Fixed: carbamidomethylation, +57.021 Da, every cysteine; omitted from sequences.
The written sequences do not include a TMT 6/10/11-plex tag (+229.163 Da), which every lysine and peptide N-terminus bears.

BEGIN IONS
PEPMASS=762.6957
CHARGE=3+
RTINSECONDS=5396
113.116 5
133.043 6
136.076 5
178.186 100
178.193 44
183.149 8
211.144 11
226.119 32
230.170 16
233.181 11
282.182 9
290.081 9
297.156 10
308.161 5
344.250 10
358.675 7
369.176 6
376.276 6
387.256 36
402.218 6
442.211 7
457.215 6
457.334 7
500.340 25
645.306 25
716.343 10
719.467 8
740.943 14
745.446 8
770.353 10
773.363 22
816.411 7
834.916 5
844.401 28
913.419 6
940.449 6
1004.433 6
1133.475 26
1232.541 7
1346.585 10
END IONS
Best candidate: GDQDAGACEVNPLACLPQAA
Chance of being right: 0.90
Could also be: none in contention
Monoisotopic mass: 2285.0619 Da; Precursor error: +1.5 ppm; Cleavages seen: 9 of 19; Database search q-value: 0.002; From protein: Amine oxidase [copper-containing] 3 (AOC3, Q16853); Residues: 727-746; Species: Homo sapiens; Measured neutral mass: 2285.065 Da; Peptide ends: one end was not made by the enzyme; Residues the ladder does not order: G1-D2, Q3-D4, P12-A20
Assigned peaks: 133.043 [immonium C(cam)], 230.170 [tag ion], 282.182 [int. PLA], 297.156 [int. PQA], 369.176 [y(4)-NH3], 402.218 [b(2)], 442.211 [int. PLAC], 645.306 [b(4)], 716.343 [b(5)], 773.363 [b(6)], 816.411 [a(7)], 844.401 [b(7)], 1004.433 [b(8)], 1133.475 [b(9)], 1232.541 [b(10)], 1346.585 [b(11)]

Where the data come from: The sample was prepared from Homo sapiens. Cleavage enzyme: trypsin. Run on Q Exactive, fragmented with HCD.